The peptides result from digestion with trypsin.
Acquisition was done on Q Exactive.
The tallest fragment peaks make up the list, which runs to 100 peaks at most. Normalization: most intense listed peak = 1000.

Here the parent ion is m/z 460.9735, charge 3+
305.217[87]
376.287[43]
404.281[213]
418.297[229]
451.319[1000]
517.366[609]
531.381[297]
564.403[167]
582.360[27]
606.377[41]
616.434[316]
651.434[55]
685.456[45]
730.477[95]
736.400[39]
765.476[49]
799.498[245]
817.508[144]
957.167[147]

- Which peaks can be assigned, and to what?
  a1 at 376.287, b1 at 404.281, y1 at 451.319, b2 at 517.366, y2 at 564.403, b3 at 616.434, y3 at 651.434, b4 at 730.477, y4 at 765.476, b5-H2O at 799.498, b5 at 817.508

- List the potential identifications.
  [+304.2071]-VIVNSLK[+304.2071] (confidence 99%)

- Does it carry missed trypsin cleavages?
  None.

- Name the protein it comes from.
  Acid ceramidase (ASAH1, Q13510), residues 75 to 81.